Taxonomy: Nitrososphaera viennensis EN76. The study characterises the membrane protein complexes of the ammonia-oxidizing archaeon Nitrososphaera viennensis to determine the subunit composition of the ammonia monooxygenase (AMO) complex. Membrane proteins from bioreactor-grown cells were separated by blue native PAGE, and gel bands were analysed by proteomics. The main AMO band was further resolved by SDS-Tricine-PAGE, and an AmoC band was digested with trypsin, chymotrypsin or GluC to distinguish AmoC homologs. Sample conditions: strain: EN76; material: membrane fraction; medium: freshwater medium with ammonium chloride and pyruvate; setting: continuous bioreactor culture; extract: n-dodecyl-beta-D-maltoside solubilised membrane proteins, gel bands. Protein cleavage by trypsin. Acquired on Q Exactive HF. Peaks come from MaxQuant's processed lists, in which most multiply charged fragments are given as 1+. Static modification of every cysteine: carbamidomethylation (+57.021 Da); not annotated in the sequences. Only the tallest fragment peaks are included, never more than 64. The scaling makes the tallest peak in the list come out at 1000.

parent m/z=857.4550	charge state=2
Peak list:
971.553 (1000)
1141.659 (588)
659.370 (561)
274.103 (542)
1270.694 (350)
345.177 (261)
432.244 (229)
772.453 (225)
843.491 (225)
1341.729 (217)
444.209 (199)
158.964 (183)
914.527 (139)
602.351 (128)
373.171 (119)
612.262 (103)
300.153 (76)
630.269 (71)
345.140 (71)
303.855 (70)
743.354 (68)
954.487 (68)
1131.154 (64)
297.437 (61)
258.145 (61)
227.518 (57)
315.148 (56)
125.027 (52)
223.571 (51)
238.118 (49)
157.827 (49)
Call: TGDVAEGIGAAIGGIGVEK
Confidence in the match: 0.99
Elemental formula: C73H124N20O27
Error: +0.6 ppm
Intensity explained: 86%
Bonds covered: 12 of 18
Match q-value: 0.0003
From protein: DUF1512 domain-containing protein (NVIE_007830, A0A060HP75)
Residues whose order the peaks leave open: T1-D3, G14-I15, G16-K19
Fragment ions: 432.244 y4, 602.351 y6, 659.370 y7, 772.453 y8, 843.491 y9, 914.527 y10, 971.553 y11, 1141.659 y13, 1270.694 y14, 1341.729 y15, 274.103 b3, 373.171 b4, 444.209 b5, 630.269 b7, 743.354 b8, 258.145 y2-H2O, 612.262 b7-H2O, 345.177 a4, 300.153 internal VAE